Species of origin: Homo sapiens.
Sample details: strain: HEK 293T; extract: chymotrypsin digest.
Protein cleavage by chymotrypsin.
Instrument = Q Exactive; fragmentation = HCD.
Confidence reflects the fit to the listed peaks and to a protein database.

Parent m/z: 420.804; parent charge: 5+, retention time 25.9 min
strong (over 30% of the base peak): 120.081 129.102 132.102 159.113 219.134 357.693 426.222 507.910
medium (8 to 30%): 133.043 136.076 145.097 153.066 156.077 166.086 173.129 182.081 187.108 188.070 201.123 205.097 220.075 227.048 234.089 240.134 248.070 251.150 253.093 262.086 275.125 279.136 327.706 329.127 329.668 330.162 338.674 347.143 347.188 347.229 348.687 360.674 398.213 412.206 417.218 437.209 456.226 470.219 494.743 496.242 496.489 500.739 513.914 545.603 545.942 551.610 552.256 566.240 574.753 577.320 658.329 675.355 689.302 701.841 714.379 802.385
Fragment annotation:
ion	m/z
y7++	426.22
y1	132.10
y2	219.13
y6++	357.69
immonium C(cam)	133.04
y13+++	513.91
y7-H2O++	417.22
b2	262.09
y14+++	551.61
y6	714.38
y6-H2O++	348.69
y2-H2O	201.12
y5	577.32
a2	234.09
y3	347.23
y12++	701.84
Likeliest peptide: TC(cam)SVLHEGLHN(deam)HHTEKSL (very likely)
Share of listed intensity explained: 28%; Bonds covered: 10 of 17; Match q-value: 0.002; Measured neutral mass: 2098.984 Da; Residues whose order the peaks leave open: T1-C2, S3-V4, E7-N11, T14-E15